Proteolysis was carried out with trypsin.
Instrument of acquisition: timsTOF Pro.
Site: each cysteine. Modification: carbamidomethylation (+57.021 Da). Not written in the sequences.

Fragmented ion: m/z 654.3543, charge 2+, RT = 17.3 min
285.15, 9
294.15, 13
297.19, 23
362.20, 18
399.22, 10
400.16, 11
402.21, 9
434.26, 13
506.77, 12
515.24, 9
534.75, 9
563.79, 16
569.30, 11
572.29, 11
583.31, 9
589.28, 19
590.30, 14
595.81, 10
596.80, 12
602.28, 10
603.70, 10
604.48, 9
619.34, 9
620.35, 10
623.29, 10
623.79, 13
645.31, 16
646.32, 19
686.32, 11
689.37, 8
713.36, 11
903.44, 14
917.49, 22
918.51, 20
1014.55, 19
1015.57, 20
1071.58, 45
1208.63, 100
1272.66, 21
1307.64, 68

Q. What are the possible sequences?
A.
1) VHGPGLQSGITNK (high)

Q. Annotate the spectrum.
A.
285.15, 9 [?]
294.15, 13 [b3+]
297.19, 23 [?]
362.20, 18 [y3+]
399.22, 10 [?]
400.16, 11 [?]
402.21, 9 [?]
434.26, 13 [?]
506.77, 12 [?]
515.24, 9 [?]
534.75, 9 [?]
563.79, 16 [?]
569.30, 11 [?]
572.29, 11 [b12-H2O++]
583.31, 9 [?]
589.28, 19 [?]
590.30, 14 [?]
595.81, 10 [y12-H2O++]
596.80, 12 [?]
602.28, 10 [?]
603.70, 10 [?]
604.48, 9 [?]
619.34, 9 [y6+]
620.35, 10 [?]
623.29, 10 [?]
623.79, 13 [?]
645.31, 16 [?]
646.32, 19 [?]
686.32, 11 [?]
689.37, 8 [b7+]
713.36, 11 [?]
903.44, 14 [?]
917.49, 22 [y9+]
918.51, 20 [?]
1014.55, 19 [y10+]
1015.57, 20 [?]
1071.58, 45 [y11+]
1208.63, 100 [y12+]
1272.66, 21 [?]
1307.64, 68 [?]

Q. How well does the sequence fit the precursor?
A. Calculated m/z: 654.3570; error: -4.1 ppm.